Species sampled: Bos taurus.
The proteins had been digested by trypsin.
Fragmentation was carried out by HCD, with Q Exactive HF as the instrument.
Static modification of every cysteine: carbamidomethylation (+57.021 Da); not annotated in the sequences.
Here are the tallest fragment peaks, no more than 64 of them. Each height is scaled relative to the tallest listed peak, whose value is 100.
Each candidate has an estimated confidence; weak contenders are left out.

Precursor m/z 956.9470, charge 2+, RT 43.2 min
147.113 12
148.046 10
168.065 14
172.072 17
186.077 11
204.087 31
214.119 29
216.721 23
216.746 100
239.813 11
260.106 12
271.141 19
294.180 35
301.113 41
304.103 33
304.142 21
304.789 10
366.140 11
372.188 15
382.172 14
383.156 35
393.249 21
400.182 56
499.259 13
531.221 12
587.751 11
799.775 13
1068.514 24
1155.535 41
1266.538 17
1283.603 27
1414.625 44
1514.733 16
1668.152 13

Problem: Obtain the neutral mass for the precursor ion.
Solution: Multiplying (m/z − 1.00728) by 2 gives a neutral mass of 1911.879 Da.

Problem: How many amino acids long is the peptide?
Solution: The peptide has 17 residues.

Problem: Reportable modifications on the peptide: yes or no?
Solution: No, there is none to report.

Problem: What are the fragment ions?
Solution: y1 (147.11); int NG (172.07); b2 (214.12); int MQ (260.11); b3 (271.14); y2 (294.18); int NGE (301.11); a4 (372.19); b4-H2O (382.17); b4-NH3 (383.16); y3 (393.25); b4 (400.18); y9 (1068.51); y10 (1155.54); y11 (1283.60)

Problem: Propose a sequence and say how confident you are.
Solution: VNGEVMQSSNTNQMVFK (99%)

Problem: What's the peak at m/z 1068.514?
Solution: The signal at m/z 1068.514 corresponds to y9, namely the last 9 residues (SNTNQMVFK), charge 1+.

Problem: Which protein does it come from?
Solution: Oxaloacetate tautomerase FAHD2A, mitochondrial (FAHD2A, F1MLX0), residues 239 to 255.

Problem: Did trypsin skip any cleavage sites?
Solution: None were missed.